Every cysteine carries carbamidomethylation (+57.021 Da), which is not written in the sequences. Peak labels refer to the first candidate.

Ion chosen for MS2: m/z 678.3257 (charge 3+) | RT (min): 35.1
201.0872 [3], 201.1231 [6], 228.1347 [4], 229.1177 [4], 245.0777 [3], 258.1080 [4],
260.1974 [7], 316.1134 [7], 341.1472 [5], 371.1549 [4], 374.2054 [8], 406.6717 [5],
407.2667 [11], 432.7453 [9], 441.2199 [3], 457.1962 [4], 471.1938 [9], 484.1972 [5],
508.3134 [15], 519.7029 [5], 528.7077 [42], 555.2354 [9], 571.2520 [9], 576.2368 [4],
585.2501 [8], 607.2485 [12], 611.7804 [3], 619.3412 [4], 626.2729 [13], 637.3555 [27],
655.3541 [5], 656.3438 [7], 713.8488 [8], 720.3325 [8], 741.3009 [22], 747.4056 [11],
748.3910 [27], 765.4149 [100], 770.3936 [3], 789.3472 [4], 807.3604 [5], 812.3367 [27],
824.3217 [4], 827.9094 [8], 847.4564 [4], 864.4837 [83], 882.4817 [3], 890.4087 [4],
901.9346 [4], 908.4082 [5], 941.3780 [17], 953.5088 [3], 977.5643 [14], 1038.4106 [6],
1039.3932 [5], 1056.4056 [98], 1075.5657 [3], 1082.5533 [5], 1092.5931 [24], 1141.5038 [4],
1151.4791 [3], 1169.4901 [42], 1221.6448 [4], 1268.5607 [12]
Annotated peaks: 260.1974 -> y2; 407.2667 -> y3; 508.3134 -> y4; 637.3555 -> y5; 765.4149 -> y6; 864.4837 -> y7; 432.7453 -> y7^2+; 977.5643 -> y8; 1092.5931 -> y9; 1221.6448 -> y10; 484.1972 -> b4; 555.2354 -> b5; 626.2729 -> b6; 741.3009 -> b7; 371.1549 -> b7^2+; 812.3367 -> b8; 406.6717 -> b8^2+; 941.3780 -> b9; 471.1938 -> b9^2+; 1056.4056 -> b10; 528.7077 -> b10^2+; 1169.4901 -> b11; 585.2501 -> b11^2+; 1268.5607 -> b12; 619.3412 -> y5-18; 747.4056 -> y6-18; 748.3910 -> y6-17; 374.2054 -> y6-18^2+; 847.4564 -> y7-17; 1075.5657 -> y9-17; 519.7029 -> b10-18^2+; 1151.4791 -> b11-18; 201.0872 -> AE internal; 201.1231 -> DL-28 internal; 228.1347 -> VQ internal; 229.1177 -> DL internal; 245.0777 -> ED internal; 258.1080 -> QE internal; 316.1134 -> DAE internal
Putative IDs:
1) MTHNAADAEDLVQETFLK	99%
Modifications: none; Precursor mass error: -0.9 ppm; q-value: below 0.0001; Species: Ferrimicrobium acidiphilum; Precursor neutral mass: 2031.955 Da; Residues the ladder does not order: M1-N4, L17-K18

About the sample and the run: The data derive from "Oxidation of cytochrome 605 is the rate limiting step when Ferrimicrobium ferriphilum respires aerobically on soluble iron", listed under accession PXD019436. Source species: Ferrimicrobium acidiphilum DSM 19497. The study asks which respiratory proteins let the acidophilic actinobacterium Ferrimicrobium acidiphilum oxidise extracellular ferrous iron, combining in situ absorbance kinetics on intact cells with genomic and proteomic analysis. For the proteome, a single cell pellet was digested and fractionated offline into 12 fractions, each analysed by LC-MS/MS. Cleaved with trypsin. Fragment spectra were generated by HCD and measured on Orbitrap Fusion.